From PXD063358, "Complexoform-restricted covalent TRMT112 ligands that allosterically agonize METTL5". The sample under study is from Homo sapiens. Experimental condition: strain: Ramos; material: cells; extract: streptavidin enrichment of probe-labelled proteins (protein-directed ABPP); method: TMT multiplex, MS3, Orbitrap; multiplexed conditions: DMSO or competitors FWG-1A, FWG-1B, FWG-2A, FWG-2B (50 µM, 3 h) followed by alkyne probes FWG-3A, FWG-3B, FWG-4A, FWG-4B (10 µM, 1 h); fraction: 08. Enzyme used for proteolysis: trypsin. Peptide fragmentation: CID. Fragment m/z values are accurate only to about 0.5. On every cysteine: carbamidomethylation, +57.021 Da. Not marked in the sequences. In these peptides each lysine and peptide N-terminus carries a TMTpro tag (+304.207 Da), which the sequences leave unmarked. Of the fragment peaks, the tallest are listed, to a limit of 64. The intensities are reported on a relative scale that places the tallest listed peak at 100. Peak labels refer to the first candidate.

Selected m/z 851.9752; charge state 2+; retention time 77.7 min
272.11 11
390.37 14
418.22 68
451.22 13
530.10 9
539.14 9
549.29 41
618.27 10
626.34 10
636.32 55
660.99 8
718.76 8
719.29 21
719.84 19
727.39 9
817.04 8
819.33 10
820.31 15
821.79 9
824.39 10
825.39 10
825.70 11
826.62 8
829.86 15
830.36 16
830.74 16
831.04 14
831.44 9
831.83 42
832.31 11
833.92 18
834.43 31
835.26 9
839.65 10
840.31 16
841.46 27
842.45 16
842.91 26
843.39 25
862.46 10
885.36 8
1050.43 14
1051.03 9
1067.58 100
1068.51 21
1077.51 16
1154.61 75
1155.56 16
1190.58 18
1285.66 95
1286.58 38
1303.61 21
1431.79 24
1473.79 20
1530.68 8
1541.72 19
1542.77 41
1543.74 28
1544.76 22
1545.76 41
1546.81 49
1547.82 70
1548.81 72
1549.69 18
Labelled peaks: 272.11 y2+ | 390.37 a1+ | 418.22 b1+ | 549.29 b2+ | 618.27 b3-H2O+ | 626.34 y5+ | 636.32 b3+ | 727.39 y6+ | 824.39 y7-NH3+ | 834.43 a5+ | 841.46 y7+ | 842.45 y7+ M+1 | 842.91 p-H2O++ | 862.46 b5+ | 1067.58 y9+ | 1068.51 y9+ M+1 | 1077.51 b7+ | 1154.61 y10+ | 1155.56 y10+ M+1 | 1190.58 b8+ | 1285.66 y11+ | 1286.58 y11+ M+1 | 1303.61 b9+ | 1431.79 b10+
Candidate: LMSPENTLLQPR (almost certain, 99%)
Modifications: only the fixed ones
Molecular formula: C68[13C]7H128N18[15N]2O22S
Calculated monoisotopic mass: 1701.9408 Da
Precursor mass error: -2.9 ppm
Matched intensity: 49%
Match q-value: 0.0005
Protein's organism: Homo sapiens
Observed mass: 1701.936 Da